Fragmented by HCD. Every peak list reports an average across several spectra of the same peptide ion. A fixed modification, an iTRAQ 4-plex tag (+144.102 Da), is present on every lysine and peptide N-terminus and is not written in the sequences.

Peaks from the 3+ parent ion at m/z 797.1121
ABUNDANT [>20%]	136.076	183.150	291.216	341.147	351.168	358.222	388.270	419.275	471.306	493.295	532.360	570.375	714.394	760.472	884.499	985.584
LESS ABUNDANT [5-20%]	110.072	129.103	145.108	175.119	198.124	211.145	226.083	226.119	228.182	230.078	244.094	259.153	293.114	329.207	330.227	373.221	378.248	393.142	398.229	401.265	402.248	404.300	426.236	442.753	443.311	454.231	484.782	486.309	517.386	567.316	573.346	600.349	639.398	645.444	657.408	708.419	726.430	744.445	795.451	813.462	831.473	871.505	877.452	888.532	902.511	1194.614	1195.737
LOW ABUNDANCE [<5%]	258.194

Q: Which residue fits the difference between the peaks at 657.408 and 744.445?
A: Observed difference: 87.037. Matching residue: serine (S). Residue mass: 87.032.

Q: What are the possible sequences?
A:
- NVIVSSSAYEPIPQDLLQK	confident, 99%

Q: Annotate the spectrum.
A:
  136.076 immonium Y
  291.216 y1
  471.306 b3
  985.584 y7
  570.375 b4
  358.222 b2
  341.147 int(PQD)
  183.150 int(PI-CO)
  884.499 b8-H2O
  493.295 y7^2+
  532.360 y3
  419.275 y2
  760.472 y5
  813.462 b7-H2O
  226.119 int(PQ)
  645.444 y4
  402.248 y2-NH3
  145.108 cleaved tag
  454.231 int(IPQD)
  259.153 b1
  657.408 b5
  293.114 int(YE)
  726.430 b6-H2O
  639.398 b5-H2O
  443.311 a3
  401.265 y2-H2O
  244.094 int(QD)
  902.511 b8
  211.145 int(PI)
  330.227 a2
  484.782 y7-NH3^2+
  567.316 int(PQDLL)
  1194.614 b10
  198.124 int(PQ-CO)
  888.532 y6
  831.473 b7
  871.505 y6-NH3
  744.445 b6

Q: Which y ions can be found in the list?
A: y1, y2, y3, y4, y5, y6 and y7.

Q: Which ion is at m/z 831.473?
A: The ion observed at m/z 831.473 is b7. It represents the first 7 residues (NVIVSSS), charge 1+.